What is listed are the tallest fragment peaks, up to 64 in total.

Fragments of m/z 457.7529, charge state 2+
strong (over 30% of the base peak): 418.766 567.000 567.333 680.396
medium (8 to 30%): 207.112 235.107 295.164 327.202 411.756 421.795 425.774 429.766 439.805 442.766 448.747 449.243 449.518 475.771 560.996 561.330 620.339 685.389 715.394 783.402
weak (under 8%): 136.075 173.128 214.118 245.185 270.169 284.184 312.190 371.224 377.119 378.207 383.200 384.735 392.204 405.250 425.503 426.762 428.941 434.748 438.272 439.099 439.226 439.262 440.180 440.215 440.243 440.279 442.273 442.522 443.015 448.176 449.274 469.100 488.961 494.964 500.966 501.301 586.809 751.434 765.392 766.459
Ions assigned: 295.164 y2 +YL, 680.396 y6, 751.434 y7 +A, 235.107 b2 +YA, 620.339 b6, 783.402 b7 +Y, 392.204 b7^2, 765.392 b7-H2O, 383.200 b7-H2O^2, 207.112 a2, 448.747 precursor-H2O^2, 449.243 precursor-NH3^2, 136.075 Y immonium
Interpretation: YASKGLYL (confidence 95%)
Modifications: none
Intensity explained: 28%
Backbone bonds with an ion: 4 of 7
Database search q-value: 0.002
Protein match: von Willebrand factor (VWF, P04275)
Protein positions: 113-120
Taxon: Homo sapiens
Observed mass: 913.491 Da
Residues whose order the peaks leave open: S3-L6

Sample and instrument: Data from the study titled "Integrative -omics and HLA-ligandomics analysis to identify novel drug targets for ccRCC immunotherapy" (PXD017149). The sample was taken from Homo sapiens. Sample details: material: tumor tissue; clinical group: clear cell renal cell carcinoma; extract: HLA class I peptides (W6/32 immunoprecipitation). Was there a digestion step? No, the peptides were measured without protease treatment. Acquired on LTQ Orbitrap with CID.